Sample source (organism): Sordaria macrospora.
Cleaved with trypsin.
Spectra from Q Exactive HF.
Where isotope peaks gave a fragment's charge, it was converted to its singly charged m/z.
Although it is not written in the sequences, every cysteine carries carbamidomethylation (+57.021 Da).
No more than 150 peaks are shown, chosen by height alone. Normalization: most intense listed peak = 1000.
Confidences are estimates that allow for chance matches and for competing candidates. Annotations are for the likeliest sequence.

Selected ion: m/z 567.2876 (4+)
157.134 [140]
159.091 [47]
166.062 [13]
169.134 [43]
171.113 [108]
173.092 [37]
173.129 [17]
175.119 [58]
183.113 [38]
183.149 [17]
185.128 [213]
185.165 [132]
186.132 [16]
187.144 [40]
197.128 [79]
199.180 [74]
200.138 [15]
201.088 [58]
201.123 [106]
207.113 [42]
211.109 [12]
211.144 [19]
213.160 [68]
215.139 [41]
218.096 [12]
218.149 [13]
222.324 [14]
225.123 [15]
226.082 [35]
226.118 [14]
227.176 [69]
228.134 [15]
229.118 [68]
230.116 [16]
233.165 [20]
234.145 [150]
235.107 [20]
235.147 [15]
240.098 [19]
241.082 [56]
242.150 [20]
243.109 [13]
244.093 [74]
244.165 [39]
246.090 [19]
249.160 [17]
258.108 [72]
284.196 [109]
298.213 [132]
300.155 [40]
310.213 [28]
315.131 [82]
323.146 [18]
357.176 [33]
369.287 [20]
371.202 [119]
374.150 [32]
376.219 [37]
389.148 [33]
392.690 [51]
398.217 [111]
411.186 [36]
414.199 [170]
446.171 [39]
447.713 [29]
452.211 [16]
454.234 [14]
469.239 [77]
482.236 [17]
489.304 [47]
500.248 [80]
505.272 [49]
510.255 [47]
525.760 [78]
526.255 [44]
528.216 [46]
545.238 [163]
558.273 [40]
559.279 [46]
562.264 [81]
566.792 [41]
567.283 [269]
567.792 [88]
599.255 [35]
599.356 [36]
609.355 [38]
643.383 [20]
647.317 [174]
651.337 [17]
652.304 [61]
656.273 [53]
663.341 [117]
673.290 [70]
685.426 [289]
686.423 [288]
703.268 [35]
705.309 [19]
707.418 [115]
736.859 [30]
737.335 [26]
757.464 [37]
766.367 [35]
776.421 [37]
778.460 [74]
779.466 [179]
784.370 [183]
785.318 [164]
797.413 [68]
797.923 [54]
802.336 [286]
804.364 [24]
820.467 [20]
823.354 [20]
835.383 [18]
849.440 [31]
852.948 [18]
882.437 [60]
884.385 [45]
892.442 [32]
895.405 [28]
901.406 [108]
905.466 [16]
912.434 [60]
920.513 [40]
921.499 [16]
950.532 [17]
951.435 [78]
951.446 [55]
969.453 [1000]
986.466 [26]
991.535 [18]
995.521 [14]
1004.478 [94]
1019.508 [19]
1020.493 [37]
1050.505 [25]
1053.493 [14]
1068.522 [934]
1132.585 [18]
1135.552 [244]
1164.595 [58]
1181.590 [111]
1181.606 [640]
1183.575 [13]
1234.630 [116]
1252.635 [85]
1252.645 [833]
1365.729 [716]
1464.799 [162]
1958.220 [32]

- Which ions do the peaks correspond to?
  234.145 (y(2)); 371.202 (y(3)); 500.248 (y(4)); 647.317 (y(5)); 784.370 (y(6)); 392.690 (y(6)^2+); 912.434 (y(7)); 969.453 (y(8)); 1068.522 (y(9)); 1181.606 (y(10)); 1252.645 (y(11)); 1365.729 (y(12)); 1464.799 (y(13)); 797.413 (y(14)^2+); 171.113 (b(2)); 300.155 (b(3)); 414.199 (b(4)); 545.238 (b(5)); 673.290 (b(6)); 802.336 (b(7)); 901.406 (b(8)); 482.236 (y(4)-H2O); 766.367 (y(6)-H2O); 895.405 (y(7)-NH3); 447.713 (y(7)-H2O^2+); 951.446 (y(8)-H2O); 1050.505 (y(9)-H2O); 525.760 (y(9)-H2O^2+); 526.255 (y(9)-NH3^2+); 1234.630 (y(11)-H2O); 852.948 (y(15)-NH3^2+); 528.216 (b(5)-NH3); 656.273 (b(6)-NH3); 785.318 (b(7)-NH3); 884.385 (b(8)-NH3); 1181.590 (b(11)-NH3); 567.283 (precursor^4+); 157.134 (int. LA-CO); 173.092 (int. AE-CO); 185.128 (int. LA); 185.165 (int. VL-CO); 201.088 (int. AE); 201.123 (int. EV-CO); 211.109 (int. EV-H2O); 213.160 (int. VL); 218.096 (int. NM-CO); 226.082 (int. EN-H2O); 229.118 (int. EV); 230.116 (int. QE-CO); 240.098 (int. QE-H2O); 244.093 (int. EN); 246.090 (int. NM); 258.108 (int. QE); 284.196 (int. VLA); 298.213 (int. LAL); 315.131 (int. AEN); 323.146 (int. GQH); 357.176 (int. QEV); 374.150 (int. NMQ); 389.148 (int. MQE); 446.171 (int. AENM); 186.132 (int. LA 13C); 235.147 (y(2) 13C)

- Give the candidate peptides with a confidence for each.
  VAENMQEVLALVGQHFEHSK
How sure: confident

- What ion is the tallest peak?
  Ion: y(8). m/z: 969.453. Corresponds to the last 8 residues (GQHFEHSK), charge 1+.

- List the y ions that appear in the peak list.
  y2, y3, y4, y5, y6, y7, y8, y9, y10, y11, y12, y13 and y14.

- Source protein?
  Transport protein USO1 (SMACR_09359, A0A8S8ZFR5), residues 1633 to 1652.

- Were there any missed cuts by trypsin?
  None.